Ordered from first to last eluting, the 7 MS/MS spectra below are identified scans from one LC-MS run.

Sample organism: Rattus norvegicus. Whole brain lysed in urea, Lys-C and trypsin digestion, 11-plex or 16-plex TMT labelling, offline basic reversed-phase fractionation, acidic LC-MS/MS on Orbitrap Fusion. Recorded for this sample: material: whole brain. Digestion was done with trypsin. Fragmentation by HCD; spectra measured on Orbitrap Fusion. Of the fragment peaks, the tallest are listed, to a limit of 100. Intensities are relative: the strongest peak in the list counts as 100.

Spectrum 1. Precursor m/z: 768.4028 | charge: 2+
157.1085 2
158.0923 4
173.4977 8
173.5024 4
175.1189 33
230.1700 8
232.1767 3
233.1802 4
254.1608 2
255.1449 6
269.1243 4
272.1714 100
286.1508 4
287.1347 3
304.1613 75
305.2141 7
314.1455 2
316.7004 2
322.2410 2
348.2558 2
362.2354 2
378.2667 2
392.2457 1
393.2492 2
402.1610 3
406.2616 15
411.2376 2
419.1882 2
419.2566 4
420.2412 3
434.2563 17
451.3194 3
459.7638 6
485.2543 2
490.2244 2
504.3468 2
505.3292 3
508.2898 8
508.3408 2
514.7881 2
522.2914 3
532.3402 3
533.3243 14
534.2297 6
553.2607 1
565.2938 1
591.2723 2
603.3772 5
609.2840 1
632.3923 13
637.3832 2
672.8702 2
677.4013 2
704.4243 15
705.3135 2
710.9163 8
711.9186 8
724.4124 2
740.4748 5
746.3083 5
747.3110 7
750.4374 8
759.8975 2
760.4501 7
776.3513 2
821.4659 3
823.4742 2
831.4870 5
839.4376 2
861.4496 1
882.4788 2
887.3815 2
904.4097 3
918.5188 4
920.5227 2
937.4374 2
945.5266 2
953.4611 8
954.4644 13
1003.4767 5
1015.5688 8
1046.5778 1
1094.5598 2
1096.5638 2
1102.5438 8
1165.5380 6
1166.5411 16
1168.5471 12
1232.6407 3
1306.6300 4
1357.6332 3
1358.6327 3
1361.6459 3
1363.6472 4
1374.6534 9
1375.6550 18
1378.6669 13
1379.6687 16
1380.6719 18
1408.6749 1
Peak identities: y1+ at 175.1189; y2+ at 304.1613; y3+ at 419.1882; y4+ at 490.2244; y5+ at 591.2723; y6+ at 705.3135; y7+ at 776.3513; y8+ at 904.4097; y9+ at 1003.4767; y10+ at 1102.5438; b1+ at 434.2563; b2+ at 533.3243; b3+ at 632.3923; b4+ at 760.4501; b5+ at 831.4870; b6+ at 945.5266; b7+ at 1046.5778; b9+ at 1232.6407; y1-H2O+ at 157.1085; y1-NH3+ at 158.0923; y2-H2O+ at 286.1508; y2-NH3+ at 287.1347; y3-NH3+ at 402.1610; y8-NH3+ at 887.3815; a1+ at 406.2616; a2+ at 505.3292; int. QAN at 314.1455; cleaved tag at 305.2141
Candidate sequences:
- [+304.2071]-EVVQANTADER (prob. 99%)
Elemental formula: C57[13C]7H107N17[15N]2O24 | Backbone bonds with an ion: 10 of 10 | Observed mass: 1534.791 Da

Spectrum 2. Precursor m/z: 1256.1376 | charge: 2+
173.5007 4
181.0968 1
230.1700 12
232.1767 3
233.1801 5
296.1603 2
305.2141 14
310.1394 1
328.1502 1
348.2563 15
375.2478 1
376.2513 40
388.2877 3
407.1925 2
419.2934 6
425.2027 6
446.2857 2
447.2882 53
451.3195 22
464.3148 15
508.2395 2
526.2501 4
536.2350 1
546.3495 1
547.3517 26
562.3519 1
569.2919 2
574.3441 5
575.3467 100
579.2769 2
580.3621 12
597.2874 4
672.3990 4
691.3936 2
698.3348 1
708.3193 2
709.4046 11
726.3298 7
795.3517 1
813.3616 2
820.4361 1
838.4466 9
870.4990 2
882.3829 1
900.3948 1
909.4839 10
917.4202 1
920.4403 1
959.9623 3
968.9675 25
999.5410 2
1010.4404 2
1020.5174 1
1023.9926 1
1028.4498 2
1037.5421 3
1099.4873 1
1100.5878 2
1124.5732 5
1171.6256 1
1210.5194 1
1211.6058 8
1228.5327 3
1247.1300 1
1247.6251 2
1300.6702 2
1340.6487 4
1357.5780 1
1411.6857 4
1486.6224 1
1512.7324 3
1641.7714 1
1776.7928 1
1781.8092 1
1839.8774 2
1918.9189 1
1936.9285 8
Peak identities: y1+ at 451.3195; y2+ at 580.3621; y3+ at 709.4046; y4+ at 838.4466; y5+ at 909.4839; y6+ at 1037.5421; y7+ at 1124.5732; y8+ at 1211.6058; y9+ at 1340.6487; y10+ at 1411.6857; y11+ at 1512.7324; y12+ at 1641.7714; y14+ at 1839.8774; y14++ at 920.4403; y15+ at 1936.9285; y15++ at 968.9675; b1+ at 376.2513; b2+ at 447.2882; b3+ at 575.3467; b4+ at 672.3990; b6+ at 870.4990; b7+ at 999.5410; b8+ at 1100.5878; b9+ at 1171.6256; b10+ at 1300.6702; y2-H2O+ at 562.3519; y3-H2O+ at 691.3936; y4-H2O+ at 820.4361; y6-NH3+ at 1020.5174; y15-H2O+ at 1918.9189; y15-H2O++ at 959.9623; y16-H2O++ at 1023.9926; a1+ at 348.2563; a2+ at 419.2934; a3+ at 547.3517; parent-H2O++ at 1247.1300; parent-NH3++ at 1247.6251; int. PPT at 296.1603; int. PTE-H2O at 310.1394; int. PTE at 328.1502; int. PPTE at 425.2027; int. PPTET at 526.2501; int. PPTETA at 597.2874; cleaved tag at 305.2141
Candidate sequences:
- [+304.2071]-AAQPPTETAESSQAEEEK[+304.2071] (prob. 99%)
Elemental formula: C93[13C]14H173N23[15N]4O41 | Backbone bonds with an ion: 16 of 17 | Observed mass: 2510.261 Da

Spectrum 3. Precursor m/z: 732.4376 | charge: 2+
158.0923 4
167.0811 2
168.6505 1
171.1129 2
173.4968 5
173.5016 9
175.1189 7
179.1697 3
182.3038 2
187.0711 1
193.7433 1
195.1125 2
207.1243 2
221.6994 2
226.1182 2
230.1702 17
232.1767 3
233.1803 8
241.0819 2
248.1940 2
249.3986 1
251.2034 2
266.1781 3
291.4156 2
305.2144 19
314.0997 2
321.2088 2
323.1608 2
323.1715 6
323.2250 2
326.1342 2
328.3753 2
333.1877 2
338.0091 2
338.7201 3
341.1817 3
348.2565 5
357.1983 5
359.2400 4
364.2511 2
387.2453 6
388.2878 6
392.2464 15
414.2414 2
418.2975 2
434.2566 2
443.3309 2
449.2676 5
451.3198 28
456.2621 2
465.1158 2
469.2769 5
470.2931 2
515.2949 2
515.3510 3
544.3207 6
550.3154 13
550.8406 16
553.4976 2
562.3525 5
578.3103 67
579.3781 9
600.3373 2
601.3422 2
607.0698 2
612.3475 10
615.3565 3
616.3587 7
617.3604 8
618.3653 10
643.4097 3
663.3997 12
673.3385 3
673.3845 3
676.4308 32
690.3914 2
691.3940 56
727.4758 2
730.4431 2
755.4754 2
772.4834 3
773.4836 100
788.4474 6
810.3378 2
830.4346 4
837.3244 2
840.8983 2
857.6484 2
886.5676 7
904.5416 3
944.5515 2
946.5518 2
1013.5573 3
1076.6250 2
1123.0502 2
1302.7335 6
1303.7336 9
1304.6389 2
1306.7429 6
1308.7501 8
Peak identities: y1+ at 451.3198; y2+ at 579.3781; y3+ at 676.4308; y4+ at 773.4836; y4++ at 387.2453; y5+ at 886.5676; b1+ at 392.2464; b2+ at 449.2676; b3+ at 578.3103; b4+ at 691.3940; b5+ at 788.4474; b7+ at 1013.5573; y2-NH3+ at 562.3525; y4-H2O+ at 755.4754; b4-H2O+ at 673.3845; a1+ at 364.2511; a3+ at 550.3154; a4+ at 663.3997; int. GE at 187.0711; int. PP at 195.1125; int. PQ at 226.1182; int. PPQ at 323.1715; cleaved tag at 305.2144
Candidate sequences:
- [+304.2071]-SGELPPQK[+304.2071] (prob. 99%)
Elemental formula: C53[13C]14H112N12[15N]4O19 | Backbone bonds with an ion: 7 of 7 | Observed mass: 1462.861 Da

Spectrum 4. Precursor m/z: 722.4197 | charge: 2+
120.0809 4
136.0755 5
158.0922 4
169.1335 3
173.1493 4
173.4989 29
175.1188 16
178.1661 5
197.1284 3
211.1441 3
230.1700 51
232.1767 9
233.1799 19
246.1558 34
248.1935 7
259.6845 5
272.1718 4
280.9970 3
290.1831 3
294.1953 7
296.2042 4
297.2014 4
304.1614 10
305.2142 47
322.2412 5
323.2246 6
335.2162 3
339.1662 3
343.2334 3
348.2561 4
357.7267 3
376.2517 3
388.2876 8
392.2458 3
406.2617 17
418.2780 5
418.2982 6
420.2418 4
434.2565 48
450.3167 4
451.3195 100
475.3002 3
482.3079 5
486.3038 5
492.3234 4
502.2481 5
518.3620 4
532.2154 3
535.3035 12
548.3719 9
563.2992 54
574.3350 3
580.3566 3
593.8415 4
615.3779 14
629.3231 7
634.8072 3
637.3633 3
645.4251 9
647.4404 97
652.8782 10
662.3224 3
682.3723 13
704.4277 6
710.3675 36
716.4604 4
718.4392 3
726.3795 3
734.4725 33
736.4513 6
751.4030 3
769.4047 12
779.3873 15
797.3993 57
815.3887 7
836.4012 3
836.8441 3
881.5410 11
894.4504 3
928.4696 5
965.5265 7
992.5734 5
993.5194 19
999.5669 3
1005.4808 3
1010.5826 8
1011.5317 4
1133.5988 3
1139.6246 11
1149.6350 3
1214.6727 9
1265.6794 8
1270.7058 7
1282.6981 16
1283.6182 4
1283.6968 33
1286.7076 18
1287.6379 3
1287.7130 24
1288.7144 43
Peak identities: y1+ at 451.3195; y3+ at 647.4404; y4+ at 734.4725; y5+ at 881.5410; y6+ at 1010.5826; b1+ at 434.2565; b2+ at 563.2992; b3+ at 710.3675; b4+ at 797.3993; b5+ at 894.4504; b6+ at 993.5194; y4-H2O+ at 716.4604; y6-H2O+ at 992.5734; b4-H2O+ at 779.3873; a1+ at 406.2617; a2+ at 535.3035; a3+ at 682.3723; a4+ at 769.4047; a6+ at 965.5265; int. PV-CO at 169.1335; int. PV at 197.1284; imm. F at 120.0809; cleaved tag at 305.2142
Candidate sequences:
- [+304.2071]-EEFSPVK[+304.2071] (prob. 99%)
Elemental formula: C54[13C]14H108N10[15N]4O19 | Backbone bonds with an ion: 6 of 6 | Observed mass: 1442.825 Da

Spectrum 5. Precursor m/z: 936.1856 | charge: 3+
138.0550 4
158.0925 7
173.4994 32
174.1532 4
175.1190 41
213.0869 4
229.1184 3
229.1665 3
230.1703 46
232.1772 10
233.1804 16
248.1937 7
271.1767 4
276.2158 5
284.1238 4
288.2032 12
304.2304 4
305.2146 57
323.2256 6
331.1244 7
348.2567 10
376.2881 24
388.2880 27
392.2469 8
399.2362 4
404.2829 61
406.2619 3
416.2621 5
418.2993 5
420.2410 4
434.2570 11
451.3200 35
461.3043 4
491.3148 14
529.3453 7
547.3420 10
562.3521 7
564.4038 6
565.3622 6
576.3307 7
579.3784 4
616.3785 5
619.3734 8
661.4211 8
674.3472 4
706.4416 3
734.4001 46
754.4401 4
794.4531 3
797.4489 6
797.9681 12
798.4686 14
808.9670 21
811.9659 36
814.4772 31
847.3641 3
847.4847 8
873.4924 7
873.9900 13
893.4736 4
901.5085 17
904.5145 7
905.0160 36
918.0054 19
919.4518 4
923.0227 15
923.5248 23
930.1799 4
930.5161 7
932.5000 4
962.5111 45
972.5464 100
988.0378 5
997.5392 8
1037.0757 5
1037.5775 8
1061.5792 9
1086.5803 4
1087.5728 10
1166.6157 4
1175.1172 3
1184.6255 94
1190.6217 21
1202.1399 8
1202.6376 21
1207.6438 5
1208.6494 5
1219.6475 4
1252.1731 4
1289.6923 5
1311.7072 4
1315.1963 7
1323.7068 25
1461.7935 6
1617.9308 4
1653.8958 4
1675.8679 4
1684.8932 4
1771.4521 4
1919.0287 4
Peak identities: y1+ at 175.1190; y2+ at 288.2032; y3+ at 416.2621; y4+ at 529.3453; y5+ at 616.3785; y7+ at 814.4772; y8+ at 901.5085; y9+ at 972.5464; y10+ at 1087.5728; y11+ at 1184.6255; y12++ at 808.9670; y13++ at 873.4924; y14++ at 923.0227; y16++ at 1037.0757; y19++ at 1202.1399; b1+ at 404.2829; b2+ at 491.3148; b3+ at 619.3734; b4+ at 734.4001; b5+ at 847.4847; b6+ at 962.5111; b7+ at 1061.5792; b8+ at 1190.6217; b9++ at 811.9659; b11++ at 918.0054; y1-NH3+ at 158.0925; y2-NH3+ at 271.1767; y3-NH3+ at 399.2362; y7-NH3+ at 797.4489; y11-H2O+ at 1166.6157; b13-H2O++ at 988.0378; a1+ at 376.2881; parent-H2O+++ at 930.1799; parent-NH3+++ at 930.5161; int. PD at 213.0869; int. DL at 229.1184; int. PDA at 284.1238; int. SQD at 331.1244; int. EK[+304.2071] at 562.3521; int. VEK[+304.2071] at 661.4211; cleaved tag at 305.2146; y13++ isotope at 873.9900; y14++ isotope at 923.5248; y16++ isotope at 1037.5775; y19++ isotope at 1202.6376
Candidate sequences:
- [+304.2071]-VSQDLDVEK[+304.2071]PDASPTSLQLR (prob. 99%)
Elemental formula: C109[13C]14H206N28[15N]4O41 | Backbone bonds with an ion: 18 of 19 | Observed mass: 2805.535 Da

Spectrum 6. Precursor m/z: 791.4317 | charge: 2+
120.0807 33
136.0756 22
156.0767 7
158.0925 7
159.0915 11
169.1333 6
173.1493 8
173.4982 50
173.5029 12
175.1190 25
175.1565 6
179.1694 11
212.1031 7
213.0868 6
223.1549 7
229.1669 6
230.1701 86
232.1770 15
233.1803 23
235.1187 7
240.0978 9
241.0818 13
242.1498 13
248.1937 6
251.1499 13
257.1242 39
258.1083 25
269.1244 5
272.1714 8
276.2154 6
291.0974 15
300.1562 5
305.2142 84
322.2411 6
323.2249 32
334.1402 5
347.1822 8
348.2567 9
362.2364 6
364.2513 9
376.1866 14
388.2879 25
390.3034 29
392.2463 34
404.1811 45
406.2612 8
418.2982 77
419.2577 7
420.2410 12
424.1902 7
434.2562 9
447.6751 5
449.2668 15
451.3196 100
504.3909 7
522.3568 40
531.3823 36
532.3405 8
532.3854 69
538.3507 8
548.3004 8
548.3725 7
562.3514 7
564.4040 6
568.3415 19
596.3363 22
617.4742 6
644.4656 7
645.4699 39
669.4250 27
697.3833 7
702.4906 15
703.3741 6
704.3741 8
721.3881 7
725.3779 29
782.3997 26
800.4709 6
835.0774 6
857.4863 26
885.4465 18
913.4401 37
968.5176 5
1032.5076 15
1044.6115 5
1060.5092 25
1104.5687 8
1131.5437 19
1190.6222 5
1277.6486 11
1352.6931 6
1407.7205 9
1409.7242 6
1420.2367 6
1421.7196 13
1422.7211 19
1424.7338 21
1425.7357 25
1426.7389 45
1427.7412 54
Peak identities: y1+ at 451.3196; y2+ at 522.3568; y3+ at 669.4250; y4+ at 800.4709; y5+ at 857.4863; y8+ at 1190.6222; b1+ at 392.2463; b2+ at 449.2668; b3+ at 596.3363; b4+ at 725.3779; b5+ at 782.3997; b6+ at 913.4401; b7+ at 1060.5092; b8+ at 1131.5437; y6-H2O+ at 968.5176; a1+ at 364.2513; a3+ at 568.3415; a4+ at 697.3833; a6+ at 885.4465; a7+ at 1032.5076; int. GFE at 334.1402; imm. F at 120.0807; cleaved tag at 305.2142
Candidate sequences:
- [+304.2071]-SGFEGMFAK[+304.2071] (prob. 99%)
Elemental formula: C60[13C]14H114N12[15N]4O19S | Backbone bonds with an ion: 8 of 8 | Observed mass: 1580.849 Da

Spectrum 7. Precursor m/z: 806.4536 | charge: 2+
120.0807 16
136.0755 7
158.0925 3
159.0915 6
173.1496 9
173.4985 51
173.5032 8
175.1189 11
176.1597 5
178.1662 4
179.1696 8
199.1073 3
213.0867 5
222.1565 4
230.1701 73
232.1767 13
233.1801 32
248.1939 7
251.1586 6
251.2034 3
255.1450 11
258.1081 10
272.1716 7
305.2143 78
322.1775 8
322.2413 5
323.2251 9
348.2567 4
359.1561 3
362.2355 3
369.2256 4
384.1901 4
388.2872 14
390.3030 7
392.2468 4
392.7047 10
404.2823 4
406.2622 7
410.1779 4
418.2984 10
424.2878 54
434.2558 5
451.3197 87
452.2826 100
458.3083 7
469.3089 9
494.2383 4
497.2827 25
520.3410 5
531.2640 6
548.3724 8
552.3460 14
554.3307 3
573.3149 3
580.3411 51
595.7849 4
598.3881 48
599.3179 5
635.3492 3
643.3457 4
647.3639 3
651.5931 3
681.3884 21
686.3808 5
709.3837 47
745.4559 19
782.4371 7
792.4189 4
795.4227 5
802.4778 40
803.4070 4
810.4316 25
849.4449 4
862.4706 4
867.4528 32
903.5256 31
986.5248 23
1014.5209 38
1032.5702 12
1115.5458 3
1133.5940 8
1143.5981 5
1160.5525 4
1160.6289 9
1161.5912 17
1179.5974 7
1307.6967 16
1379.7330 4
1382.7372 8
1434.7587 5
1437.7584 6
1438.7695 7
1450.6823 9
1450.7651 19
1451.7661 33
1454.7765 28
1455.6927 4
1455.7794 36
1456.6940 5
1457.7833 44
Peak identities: y1+ at 451.3197; y2+ at 598.3881; y3+ at 745.4559; y4+ at 802.4778; y5+ at 903.5256; y6+ at 1032.5702; y7+ at 1160.6289; b1+ at 452.2826; b2+ at 580.3411; b3+ at 709.3837; b4+ at 810.4316; b5+ at 867.4528; b6+ at 1014.5209; b7+ at 1161.5912; b4-H2O+ at 792.4189; b5-H2O+ at 849.4449; a1+ at 424.2878; a2+ at 552.3460; a3+ at 681.3884; a4+ at 782.4371; a6+ at 986.5248; a7+ at 1133.5940; int. QE at 258.1081; int. QET at 359.1561; imm. F at 120.0807; cleaved tag at 305.2143
Candidate sequences:
- [+304.2071]-FQETGFFK[+304.2071] (prob. 99%)
Elemental formula: C65[13C]14H116N12[15N]4O19 | Backbone bonds with an ion: 7 of 7 | Observed mass: 1610.893 Da